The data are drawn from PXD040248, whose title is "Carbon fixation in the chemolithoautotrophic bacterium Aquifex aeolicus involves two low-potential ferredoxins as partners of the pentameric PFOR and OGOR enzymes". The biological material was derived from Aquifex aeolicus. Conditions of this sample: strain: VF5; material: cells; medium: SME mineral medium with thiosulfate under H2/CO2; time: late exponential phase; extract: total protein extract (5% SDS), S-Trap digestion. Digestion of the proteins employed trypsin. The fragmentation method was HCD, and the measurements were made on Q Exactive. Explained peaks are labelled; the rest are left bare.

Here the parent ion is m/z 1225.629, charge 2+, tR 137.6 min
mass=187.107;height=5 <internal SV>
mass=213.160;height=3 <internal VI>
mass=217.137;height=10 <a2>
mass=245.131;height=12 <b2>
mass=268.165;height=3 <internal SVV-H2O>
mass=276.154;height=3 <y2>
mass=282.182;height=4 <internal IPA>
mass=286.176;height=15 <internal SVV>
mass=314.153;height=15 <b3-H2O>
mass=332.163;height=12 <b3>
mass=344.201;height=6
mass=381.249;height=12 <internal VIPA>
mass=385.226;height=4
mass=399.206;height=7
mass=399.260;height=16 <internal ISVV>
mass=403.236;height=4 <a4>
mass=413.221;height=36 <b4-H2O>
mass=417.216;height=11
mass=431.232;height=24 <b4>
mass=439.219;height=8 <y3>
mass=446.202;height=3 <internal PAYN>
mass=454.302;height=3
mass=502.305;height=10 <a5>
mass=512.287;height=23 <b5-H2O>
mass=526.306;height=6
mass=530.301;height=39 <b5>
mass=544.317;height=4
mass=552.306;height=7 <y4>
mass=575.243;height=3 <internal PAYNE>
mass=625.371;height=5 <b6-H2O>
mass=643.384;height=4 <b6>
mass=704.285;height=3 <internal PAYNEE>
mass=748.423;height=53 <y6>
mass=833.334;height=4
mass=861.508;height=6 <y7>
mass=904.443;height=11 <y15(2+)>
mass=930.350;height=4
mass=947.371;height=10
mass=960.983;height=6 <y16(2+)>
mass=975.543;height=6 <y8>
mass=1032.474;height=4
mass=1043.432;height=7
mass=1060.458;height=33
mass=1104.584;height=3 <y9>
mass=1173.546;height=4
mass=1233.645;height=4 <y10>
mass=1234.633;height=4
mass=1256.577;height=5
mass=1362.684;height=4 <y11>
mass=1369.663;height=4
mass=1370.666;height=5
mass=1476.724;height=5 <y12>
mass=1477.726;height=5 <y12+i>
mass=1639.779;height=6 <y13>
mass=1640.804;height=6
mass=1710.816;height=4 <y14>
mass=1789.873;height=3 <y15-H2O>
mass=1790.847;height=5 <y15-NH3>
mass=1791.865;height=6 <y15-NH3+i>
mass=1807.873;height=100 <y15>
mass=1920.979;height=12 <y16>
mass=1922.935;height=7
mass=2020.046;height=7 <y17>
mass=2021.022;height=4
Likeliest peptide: MISVVIPAYNEEENIPVLYEK, very high
Modifications: none; Monoisotopic mass: 2449.2451 Da; Explained intensity: 79%; Protein: Dolichol-phosphate mannosyltransferase (dmt, O67737); Observed mass: 2449.243 Da; Order not shown by the fragments: M1-I2, P16-V17, E20-K21